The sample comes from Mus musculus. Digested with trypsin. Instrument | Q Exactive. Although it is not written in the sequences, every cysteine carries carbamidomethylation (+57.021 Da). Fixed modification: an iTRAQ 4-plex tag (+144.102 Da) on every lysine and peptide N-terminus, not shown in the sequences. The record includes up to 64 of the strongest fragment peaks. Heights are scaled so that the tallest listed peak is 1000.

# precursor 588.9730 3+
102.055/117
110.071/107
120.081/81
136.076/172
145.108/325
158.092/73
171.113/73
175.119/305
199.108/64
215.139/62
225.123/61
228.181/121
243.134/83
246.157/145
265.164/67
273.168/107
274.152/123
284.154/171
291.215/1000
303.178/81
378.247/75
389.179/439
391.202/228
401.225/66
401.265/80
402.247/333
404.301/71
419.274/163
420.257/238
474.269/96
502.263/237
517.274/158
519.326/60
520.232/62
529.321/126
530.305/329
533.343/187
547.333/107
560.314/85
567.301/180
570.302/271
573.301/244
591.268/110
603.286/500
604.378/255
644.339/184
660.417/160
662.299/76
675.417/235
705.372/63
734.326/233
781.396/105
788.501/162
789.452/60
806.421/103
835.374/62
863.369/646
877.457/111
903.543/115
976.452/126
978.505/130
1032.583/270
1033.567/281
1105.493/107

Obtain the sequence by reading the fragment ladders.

The precursor at m/z 588.9730 with charge 3+ has a neutral mass of 1763.897 Da.

y series, reading in from the C-terminus, initial value water plus a proton (19.018):
y1 291.215: +272.197 = K(+144.10)
y2 419.274: +128.059 = Q
y3 547.333: +128.059 = Q
y4 660.417: +113.084 = L/I
y5 789.452: +129.035 = E
Spacing between the final y ion and MH+: 975.45 = a gap that this step does not resolve

The b ladder begins at 1.007 (a proton) and is read from the N-terminus:
b1 273.168: +272.161 = Q with the terminal +144.10
b2 401.225: +128.057 = Q
b4 603.286: +202.061 = a gap, perhaps A + M, or D + S
b5 734.326: +131.040 = M
b6 863.369: +129.043 = E
b7 976.452: +113.083 = L/I
b8 1105.493: +129.041 = E

What the steps support is QQ[gap 202.061]MELELQQK; they leave the rest open. Read L as L or I.

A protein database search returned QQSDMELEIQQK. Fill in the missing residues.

SD weighs 202.059, for the gap of 202.061.
Its calculated mass is 1763.897 Da, and the precursor gives 1763.897.

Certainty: very strong, 99%
Identified fragments: 102.055 [imm(E)], 145.108 [tag ion], 273.168 [b1+], 291.215 [y1+], 401.225 [b2+], 401.265 [y2-H2O+], 402.247 [y2-NH3+], 419.274 [y2+], 529.321 [y3-H2O+], 530.305 [y3-NH3+], 547.333 [y3+], 573.301 [y8-NH3++], 603.286 [b4+], 660.417 [y4+], 734.326 [b5+], 789.452 [y5+], 835.374 [a6+], 863.369 [b6+], 976.452 [b7+], 1105.493 [b8+]